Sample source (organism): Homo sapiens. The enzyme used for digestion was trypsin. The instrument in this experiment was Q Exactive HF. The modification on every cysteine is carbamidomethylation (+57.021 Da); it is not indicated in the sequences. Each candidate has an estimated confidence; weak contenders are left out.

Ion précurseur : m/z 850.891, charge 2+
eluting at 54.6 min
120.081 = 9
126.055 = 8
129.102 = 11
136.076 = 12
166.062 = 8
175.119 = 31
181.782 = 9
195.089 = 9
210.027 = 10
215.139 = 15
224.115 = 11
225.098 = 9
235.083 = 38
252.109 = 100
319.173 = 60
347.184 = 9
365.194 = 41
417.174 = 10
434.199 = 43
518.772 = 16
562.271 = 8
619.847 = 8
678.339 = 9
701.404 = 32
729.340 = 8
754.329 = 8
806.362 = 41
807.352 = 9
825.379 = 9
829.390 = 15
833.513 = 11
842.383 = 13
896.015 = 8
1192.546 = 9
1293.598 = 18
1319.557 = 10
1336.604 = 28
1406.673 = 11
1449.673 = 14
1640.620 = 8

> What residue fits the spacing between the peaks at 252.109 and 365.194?
Observed 113.085, residue mass 113.084, matched to leucine or isoleucine (L/I).

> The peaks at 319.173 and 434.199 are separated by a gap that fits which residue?
Difference 115.026, in line with aspartate (D) (residue mass 115.027).

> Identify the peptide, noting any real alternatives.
{"NHLGSAWEQSR(+0.98)DGSR": "high"}

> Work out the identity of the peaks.
252.109	b2
319.173	y3
434.199	y4
365.194	b3
235.083	b2-NH3
175.119	y1
1449.673	y13
842.383	p-NH3^2
224.115	a2
417.174	y4-NH3
1319.557	y12-NH3
1192.546	y10
347.184	b3-H2O
562.271	b6-H2O